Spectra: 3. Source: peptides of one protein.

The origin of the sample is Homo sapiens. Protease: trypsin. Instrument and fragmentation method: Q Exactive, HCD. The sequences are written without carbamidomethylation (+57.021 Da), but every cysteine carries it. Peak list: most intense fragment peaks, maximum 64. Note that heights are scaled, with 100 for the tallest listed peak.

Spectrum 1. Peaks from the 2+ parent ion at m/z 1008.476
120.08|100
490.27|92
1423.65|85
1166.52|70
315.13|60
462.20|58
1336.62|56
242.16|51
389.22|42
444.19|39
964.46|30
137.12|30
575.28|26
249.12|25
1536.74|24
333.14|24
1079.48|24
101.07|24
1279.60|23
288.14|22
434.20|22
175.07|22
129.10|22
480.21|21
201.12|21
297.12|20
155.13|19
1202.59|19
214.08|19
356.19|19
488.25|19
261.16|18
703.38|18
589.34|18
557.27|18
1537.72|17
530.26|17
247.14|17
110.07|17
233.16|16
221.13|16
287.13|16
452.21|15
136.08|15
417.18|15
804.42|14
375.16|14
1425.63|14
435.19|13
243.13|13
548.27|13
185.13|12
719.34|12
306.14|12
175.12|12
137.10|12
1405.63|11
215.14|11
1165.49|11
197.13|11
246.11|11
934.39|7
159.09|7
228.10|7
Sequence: SSGTFLSGLSDCTNVTFSK(+8) - 99%
Assignments: y1 at 155.13 | y2 at 242.16 | y3 at 389.22 | y4 at 490.27 | y5 at 589.34 | y6 at 703.38 | y7 at 804.42 | y8 at 964.46 | y9 at 1079.48 | y10 at 1166.52 | y11 at 1279.60 | y12 at 1336.62 | y13 at 1423.65 | y14 at 1536.74 | b2 at 175.07 | b4 at 333.14 | b5 at 480.21 | y1-H2O at 137.12 | y13-H2O at 1405.63 | b3-H2O at 214.08 | b4-H2O at 315.13 | b5-H2O at 462.20 | b6-H2O at 575.28 | a5 at 452.21 | internal LS at 201.12 | internal TF-CO at 221.13 | internal SGT-H2O at 228.10 | internal FL-CO at 233.16 | internal SGT at 246.11 | internal TF at 249.12 | internal FL at 261.16 | internal GTF at 306.14 | Imm-F at 120.08

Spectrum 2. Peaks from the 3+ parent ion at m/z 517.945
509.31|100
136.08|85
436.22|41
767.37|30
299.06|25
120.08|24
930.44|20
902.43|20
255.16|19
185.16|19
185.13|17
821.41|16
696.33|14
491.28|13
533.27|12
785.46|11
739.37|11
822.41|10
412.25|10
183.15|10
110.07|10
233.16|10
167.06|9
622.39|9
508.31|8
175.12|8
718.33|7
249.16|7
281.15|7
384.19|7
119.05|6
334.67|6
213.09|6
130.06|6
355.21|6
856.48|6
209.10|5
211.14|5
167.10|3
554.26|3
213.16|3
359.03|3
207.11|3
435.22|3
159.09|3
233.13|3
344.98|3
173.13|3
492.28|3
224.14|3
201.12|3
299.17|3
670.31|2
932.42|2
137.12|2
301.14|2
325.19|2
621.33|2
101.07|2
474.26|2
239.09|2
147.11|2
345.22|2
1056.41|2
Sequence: GR(+10)PDPYAYIPLNR(+10) - 99%
Assignments: y1 at 185.13 | y2 at 299.17 | y3 at 412.25 | y4 at 509.31 | y4²⁺ at 255.16 | y5 at 622.39 | y6 at 785.46 | y7 at 856.48 | b2 at 224.14 | b4 at 436.22 | b5 at 533.27 | b6 at 696.33 | b7 at 767.37 | b7²⁺ at 384.19 | b8 at 930.44 | y4-NH3 at 492.28 | y12-NH3²⁺ at 739.37 | b2-NH3 at 207.11 | a8 at 902.43 | internal IP-CO at 183.15 | internal IP at 211.14 | internal PD at 213.09 | internal PLN at 325.19 | Imm-Y at 136.08

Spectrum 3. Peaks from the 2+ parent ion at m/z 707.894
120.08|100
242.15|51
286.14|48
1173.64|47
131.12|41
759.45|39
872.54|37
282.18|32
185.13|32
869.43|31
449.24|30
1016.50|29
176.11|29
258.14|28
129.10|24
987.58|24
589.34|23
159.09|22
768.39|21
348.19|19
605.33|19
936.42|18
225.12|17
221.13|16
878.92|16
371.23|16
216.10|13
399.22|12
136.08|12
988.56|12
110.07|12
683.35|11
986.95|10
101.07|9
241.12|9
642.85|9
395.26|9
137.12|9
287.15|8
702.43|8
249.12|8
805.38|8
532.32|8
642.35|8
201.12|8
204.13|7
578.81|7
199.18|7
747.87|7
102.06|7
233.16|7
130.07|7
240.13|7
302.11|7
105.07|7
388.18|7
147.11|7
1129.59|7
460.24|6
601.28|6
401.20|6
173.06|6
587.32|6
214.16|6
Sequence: LQWDLGLGHLPR(+10) - 99%
Assignments: y1 at 185.13 | y2 at 282.18 | y3 at 395.26 | y4 at 532.32 | y5 at 589.34 | y6 at 702.43 | y7 at 759.45 | y8 at 872.54 | y10 at 1173.64 | y10²⁺ at 587.32 | b2 at 242.15 | y10-NH3²⁺ at 578.81 | y11-H2O²⁺ at 642.35 | y11-NH3²⁺ at 642.85 | b2-NH3 at 225.12 | a2 at 214.16 | internal DLG at 286.14 | internal DLGL at 399.22 | Imm-Q at 101.07 | Imm-H at 110.07 | Imm-W at 159.09

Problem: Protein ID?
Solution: RRP12-like protein (RRP12, Q5JTH9).

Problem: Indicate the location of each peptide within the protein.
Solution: SSGTFLSGLSDCTNVTFSK (91-109), LQWDLGLGHLPR (404-415), GRPDPYAYIPLNR (1246-1258).

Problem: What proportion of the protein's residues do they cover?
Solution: Out of 1297 residues, 44; that is 3%.